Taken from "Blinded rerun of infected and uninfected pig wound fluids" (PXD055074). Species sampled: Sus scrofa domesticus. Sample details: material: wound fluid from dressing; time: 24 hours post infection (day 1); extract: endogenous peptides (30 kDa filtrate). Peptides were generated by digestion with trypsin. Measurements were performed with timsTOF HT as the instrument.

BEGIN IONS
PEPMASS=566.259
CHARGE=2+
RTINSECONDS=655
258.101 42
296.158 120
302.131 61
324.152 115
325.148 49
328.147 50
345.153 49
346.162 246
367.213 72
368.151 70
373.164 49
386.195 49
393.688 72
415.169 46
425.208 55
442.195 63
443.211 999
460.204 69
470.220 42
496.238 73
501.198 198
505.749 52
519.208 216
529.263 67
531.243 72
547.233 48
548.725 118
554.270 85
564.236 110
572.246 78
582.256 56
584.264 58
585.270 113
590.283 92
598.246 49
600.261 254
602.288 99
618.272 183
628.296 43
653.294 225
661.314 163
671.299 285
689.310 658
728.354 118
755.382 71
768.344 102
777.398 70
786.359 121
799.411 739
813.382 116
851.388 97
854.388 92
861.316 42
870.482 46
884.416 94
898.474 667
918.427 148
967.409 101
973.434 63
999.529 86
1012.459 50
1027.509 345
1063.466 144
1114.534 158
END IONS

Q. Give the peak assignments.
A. y(3)-H2O 328.15, y(3) 346.16, y(4)-H2O 425.21, y(4) 443.21, y(5)-H2O 496.24, b(6)-H2O 501.20, b(6) 519.21, b(7)-H2O 600.26, b(7) 618.27, a(8) 661.31, b(8)-H2O 671.30, b(8) 689.31, y(7) 728.35, b(9)-H2O 768.34, b(9) 786.36, y(9)-H2O 884.42, y(10) 973.43, b(11) 1012.46

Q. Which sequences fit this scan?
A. SAASSDVAPPET
Certainty: 99%
Could also be: none found